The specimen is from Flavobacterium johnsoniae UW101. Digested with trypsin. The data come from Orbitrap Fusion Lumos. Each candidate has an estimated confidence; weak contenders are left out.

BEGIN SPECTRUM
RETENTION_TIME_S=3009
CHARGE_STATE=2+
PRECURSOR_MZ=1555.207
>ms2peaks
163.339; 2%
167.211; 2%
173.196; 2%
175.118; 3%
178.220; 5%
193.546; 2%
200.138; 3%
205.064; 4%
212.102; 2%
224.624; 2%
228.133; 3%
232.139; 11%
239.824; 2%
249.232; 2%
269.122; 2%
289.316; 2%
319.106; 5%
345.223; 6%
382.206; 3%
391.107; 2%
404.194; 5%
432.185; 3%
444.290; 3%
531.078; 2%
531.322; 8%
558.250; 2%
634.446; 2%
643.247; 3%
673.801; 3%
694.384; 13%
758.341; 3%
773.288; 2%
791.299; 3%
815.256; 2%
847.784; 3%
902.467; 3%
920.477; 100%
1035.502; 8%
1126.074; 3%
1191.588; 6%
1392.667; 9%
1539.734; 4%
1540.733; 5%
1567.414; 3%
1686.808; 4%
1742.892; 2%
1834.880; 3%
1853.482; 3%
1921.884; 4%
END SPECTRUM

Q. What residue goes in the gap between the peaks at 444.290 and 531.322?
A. gap=87.032; residue=serine (S); residue mass=87.032

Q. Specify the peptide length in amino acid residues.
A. The peptide is 28 residues long.

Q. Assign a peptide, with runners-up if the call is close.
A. GM[Oxidation]NINDFGPNLSFFFSNGVDPEYSVIGR
Confidence: almost certain

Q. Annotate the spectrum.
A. 175.118 y1; 200.138 internal-NI-CO; 205.064 b2; 212.102 internal-PN; 228.133 internal-NI; 232.139 y2; 269.122 internal-GPN; 319.106 b3; 345.223 y3; 382.206 internal-GPNL; 404.194 a4; 432.185 b4; 444.290 y4; 531.322 y5; 643.247 b6-H2O; 694.384 y6; 791.299 b7-NH3; 902.467 y8-H2O; 920.477 y8; 1035.502 y9; 1191.588 y11; 1392.667 y13; 1539.734 y14; 1540.733 y14 isotope; 1686.808 y15

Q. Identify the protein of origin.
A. Fused isobutyryl-CoA mutase (icmF, A5FHG1), residues 863 to 890.

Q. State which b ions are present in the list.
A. b2, b3 and b4.